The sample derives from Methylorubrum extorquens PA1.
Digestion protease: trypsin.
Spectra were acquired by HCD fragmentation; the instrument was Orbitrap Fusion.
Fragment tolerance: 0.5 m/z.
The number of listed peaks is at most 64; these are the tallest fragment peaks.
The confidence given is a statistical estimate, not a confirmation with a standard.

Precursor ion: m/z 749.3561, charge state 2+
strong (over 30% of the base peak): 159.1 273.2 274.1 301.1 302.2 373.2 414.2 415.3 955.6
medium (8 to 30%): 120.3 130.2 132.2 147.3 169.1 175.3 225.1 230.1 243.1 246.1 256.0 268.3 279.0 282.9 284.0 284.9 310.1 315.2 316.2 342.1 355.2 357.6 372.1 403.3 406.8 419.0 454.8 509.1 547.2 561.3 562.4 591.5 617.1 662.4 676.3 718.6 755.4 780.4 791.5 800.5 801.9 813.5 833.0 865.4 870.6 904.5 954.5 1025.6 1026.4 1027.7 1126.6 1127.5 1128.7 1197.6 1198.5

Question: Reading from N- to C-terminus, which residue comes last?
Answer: Lysine, i.e. K.

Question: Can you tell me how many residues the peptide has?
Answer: 13 residues in total.

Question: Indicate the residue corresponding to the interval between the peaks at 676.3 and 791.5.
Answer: They sit 115.2 apart, and that matches aspartate (D) (residue mass 115.0).

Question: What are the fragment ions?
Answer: [(246.1, "y2 +VK"), (414.2, "y4 +PA"), (561.3, "y5 +F"), (676.3, "y6 +D"), (791.5, "y7 +D"), (954.5, "y8 +Y"), (1126.6, "y10 +TA"), (1197.6, "y11 +A"), (301.1, "b2 +NW"), (372.1, "b3 +A"), (355.2, "b3-NH3"), (273.2, "a2"), (159.1, "Imm-W"), (1198.5, "y11 isotope")]

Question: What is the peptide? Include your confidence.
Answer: NWATAYDDFPAVK
Assignment confidence: firm, 99%